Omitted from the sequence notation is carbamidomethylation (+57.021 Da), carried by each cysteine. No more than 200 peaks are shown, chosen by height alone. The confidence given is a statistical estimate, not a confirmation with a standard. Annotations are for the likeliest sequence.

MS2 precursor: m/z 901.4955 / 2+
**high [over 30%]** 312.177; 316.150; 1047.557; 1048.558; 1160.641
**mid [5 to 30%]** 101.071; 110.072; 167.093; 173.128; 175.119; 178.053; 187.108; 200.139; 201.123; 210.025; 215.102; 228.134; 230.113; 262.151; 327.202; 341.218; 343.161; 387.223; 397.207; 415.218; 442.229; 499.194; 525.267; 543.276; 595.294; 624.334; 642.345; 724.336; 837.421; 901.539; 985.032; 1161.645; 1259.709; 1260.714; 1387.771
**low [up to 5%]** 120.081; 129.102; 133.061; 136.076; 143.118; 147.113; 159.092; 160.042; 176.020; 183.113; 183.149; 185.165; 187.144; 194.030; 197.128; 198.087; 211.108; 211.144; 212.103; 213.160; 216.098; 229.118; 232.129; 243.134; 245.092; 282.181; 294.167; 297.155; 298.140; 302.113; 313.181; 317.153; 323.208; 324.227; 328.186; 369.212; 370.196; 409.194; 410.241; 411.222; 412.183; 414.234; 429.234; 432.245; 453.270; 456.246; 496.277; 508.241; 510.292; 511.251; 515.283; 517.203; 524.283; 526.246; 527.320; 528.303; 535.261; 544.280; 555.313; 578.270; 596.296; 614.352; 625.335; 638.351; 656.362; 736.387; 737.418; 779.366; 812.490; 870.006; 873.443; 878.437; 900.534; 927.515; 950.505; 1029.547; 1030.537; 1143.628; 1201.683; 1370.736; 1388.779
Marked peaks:
y(1)+ +R: 175.119
y(2)+ +H: 312.177
y(5)+ +PAD: 595.294
y(6)+ +E: 724.336
y(7)+ +L: 837.421
y(8)+ +L: 950.505
y(9)+ +P: 1047.557
y(9)++: 524.283
y(10)+ +L: 1160.641
y(11)+ +V: 1259.709
y(12)+ +Q: 1387.771
b(2)+ +SI: 201.123
b(3)+ +D: 316.150
b(4)+ +V: 415.218
b(5)+ +Q: 543.276
b(6)+ +V: 642.345
y(2)-H2O+: 294.167
y(3)-H2O+: 409.194
y(5)-NH3+: 578.270
y(9)-H2O+: 1029.547
y(9)-NH3+: 1030.537
y(12)-NH3+: 1370.736
b(2)-H2O+: 183.113
b(3)-H2O+: 298.140
b(4)-H2O+: 397.207
b(5)-H2O+: 525.267
b(5)-NH3+: 526.246
b(6)-H2O+: 624.334
b(7)-H2O+: 737.418
a(2)+: 173.128
a(4)+: 387.223
a(5)+: 515.283
a(6)+: 614.352
int LP-CO: 183.149
int VL-CO: 185.165
int DV-CO: 187.108
int VQ-CO: 200.139
int LP: 211.144
int VL: 213.160
int DV: 215.102
int VQ: 228.134
int ID: 229.118
int LE: 243.134
int LPL: 324.227
int VQV: 327.202
int IDV: 328.186
int QVL: 341.218
int DVQ: 343.161
int LEPA: 411.222
int DVQV: 442.229
int PLLE: 453.270
int IDVQ: 456.246
imm Q: 101.071
imm H: 110.072
y(2)+ isotope: 313.181
b(3)+ isotope: 317.153
b(5)+ isotope: 544.280
y(5)+ isotope: 596.296
b(6)-H2O+ isotope: 625.335
y(9)+ isotope: 1048.558
y(10)+ isotope: 1161.645
y(11)+ isotope: 1260.714
y(12)+ isotope: 1388.779
Possible identities:
1. SIDVQVLPLLEPADHR, probability 99%
Mods: none | Molecular formula: C80H132N22O25 | Monoisotopic mass: 1800.9734 Da | Bond coverage: 12 of 15 | Measured neutral mass: 1800.976 Da | Residues the ladder does not order: S1-I2, P12-D14

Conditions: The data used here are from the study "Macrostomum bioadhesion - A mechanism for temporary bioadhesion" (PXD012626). The sample comes from Macrostomum lignano. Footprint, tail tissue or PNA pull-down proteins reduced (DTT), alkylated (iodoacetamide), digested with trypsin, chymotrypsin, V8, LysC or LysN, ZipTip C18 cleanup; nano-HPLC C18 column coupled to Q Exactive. Sample details: strain: DV1; material: adhesive footprints. The proteins had been digested by trypsin. Fragmentation: HCD; instrument: Q Exactive.